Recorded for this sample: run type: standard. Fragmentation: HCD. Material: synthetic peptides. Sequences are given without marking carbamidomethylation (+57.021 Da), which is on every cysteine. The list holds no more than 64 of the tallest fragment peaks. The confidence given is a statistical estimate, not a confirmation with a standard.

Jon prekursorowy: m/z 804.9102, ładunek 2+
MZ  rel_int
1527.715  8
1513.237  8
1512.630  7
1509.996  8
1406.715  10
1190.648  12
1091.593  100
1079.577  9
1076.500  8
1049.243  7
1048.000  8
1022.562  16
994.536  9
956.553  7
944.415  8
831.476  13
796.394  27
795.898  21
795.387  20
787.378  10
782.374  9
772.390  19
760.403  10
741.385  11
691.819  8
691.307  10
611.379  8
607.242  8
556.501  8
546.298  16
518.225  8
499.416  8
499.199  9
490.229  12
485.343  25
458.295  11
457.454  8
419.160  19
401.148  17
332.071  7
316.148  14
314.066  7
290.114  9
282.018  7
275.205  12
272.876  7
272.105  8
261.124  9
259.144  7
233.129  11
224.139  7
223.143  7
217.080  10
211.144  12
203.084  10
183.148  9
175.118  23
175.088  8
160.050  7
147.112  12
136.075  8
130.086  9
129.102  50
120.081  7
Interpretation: MASEVPYASGMPIKK
Confidence: very strong
Calculated monoisotopic mass: 1607.8051 Da | Error: +0.4 ppm | Matched intensity: 59% | Measured neutral mass: 1607.806 Da
Marked peaks: 147.112: y1; 275.205: y2; 485.343: y4; 831.476: y8; 994.536: y9; 1091.593: y10; 546.298: y10(2+); 1190.648: y11; 1406.715: y13; 203.084: b2; 290.114: b3; 419.160: b4; 518.225: b5; 129.102: y1-H2O; 130.086: y1-NH3; 272.105: b3-H2O; 401.148: b4-H2O; 175.088: a2; 490.229: a5; 795.898: prec-H2O(2+); 796.394: prec-NH3(2+); 183.148: int PI-CO; 211.144: int PI; 217.080: int SE; 233.129: int PY-CO; 261.124: int PY; 316.148: int SEV; 136.075: imm(Y)